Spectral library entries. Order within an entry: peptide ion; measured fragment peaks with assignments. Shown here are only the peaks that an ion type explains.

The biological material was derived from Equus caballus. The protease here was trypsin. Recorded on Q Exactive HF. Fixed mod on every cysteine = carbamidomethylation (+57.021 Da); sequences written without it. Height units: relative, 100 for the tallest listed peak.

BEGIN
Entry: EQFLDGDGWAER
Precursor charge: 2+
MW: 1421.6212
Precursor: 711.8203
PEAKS
peak(158.093, 12) [y1-NH3]
peak(175.120, 74) [y1]
peak(240.098, 79) [b2-H2O]
peak(241.082, 20) [b2-NH3]
peak(258.109, 48) [b2]
peak(287.135, 9) [y2-NH3]
peak(375.199, 15) [y3]
peak(387.166, 41) [b3-H2O]
peak(618.299, 100) [y5]
peak(790.348, 88) [y7]
peak(887.363, 13) [y8-H2O]
peak(905.372, 74) [y8]
peak(1018.454, 17) [y9]
peak(1165.524, 34) [y10]
END
Est. probability: 0.99

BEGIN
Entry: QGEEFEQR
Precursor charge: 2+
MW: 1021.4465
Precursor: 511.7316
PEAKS
peak(158.093, 13) [a2]
peak(168.077, 53) [b2-H2O]
peak(169.061, 25) [b2-NH3]
peak(175.119, 69) [y1]
peak(286.150, 14) [y2-NH3]
peak(298.104, 51) [b3-NH3]
peak(303.179, 100) [y2]
peak(426.163, 14) [b4-H2O]
peak(432.221, 29) [y3]
peak(502.724, 14) [parent-H2O++]
peak(579.288, 67) [y4]
peak(690.320, 22) [y5-H2O]
peak(708.330, 29) [y5]
peak(837.374, 17) [y6]
END
Est. probability: 0.99

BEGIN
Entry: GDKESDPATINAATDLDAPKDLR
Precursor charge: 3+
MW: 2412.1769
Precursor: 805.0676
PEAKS
peak(175.119, 9) [y1]
peak(186.088, 6) [internal NA]
peak(228.134, 5) [internal IN]
peak(252.134, 8) [internal PAT-H2O]
peak(270.145, 9) [internal PAT]
peak(283.140, 7) [b3-H2O]
peak(288.203, 100) [y2]
peak(301.150, 5) [b3]
peak(329.181, 6) [internal TIN]
peak(358.173, 4) [internal NAAT]
peak(430.194, 11) [b4]
peak(460.203, 7) [internal DKES]
peak(614.241, 6) [b6-H2O]
peak(628.378, 22) [y5]
peak(632.251, 26) [b6]
peak(699.415, 46) [y6]
peak(814.439, 22) [y7]
peak(883.381, 6) [b9-H2O]
peak(901.397, 6) [b9]
peak(927.524, 18) [y8]
peak(1042.554, 7) [y9]
peak(1143.605, 34) [y10]
peak(1214.634, 17) [y11]
peak(1399.721, 18) [y13]
END
Est. probability: 0.99

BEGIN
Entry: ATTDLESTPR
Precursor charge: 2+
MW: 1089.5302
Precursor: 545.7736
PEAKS
peak(145.098, 52) [a2]
peak(155.082, 43) [b2-H2O]
peak(173.093, 15) [b2]
peak(175.119, 11) [y1]
peak(217.082, 15) [internal TD]
peak(255.146, 23) [y2-NH3]
peak(272.174, 21) [y2]
peak(371.155, 13) [b4-H2O]
peak(460.254, 74) [y4]
peak(589.296, 100) [y5]
peak(702.378, 84) [y6]
peak(817.405, 56) [y7]
peak(918.450, 71) [y8]
END
Est. probability: 0.99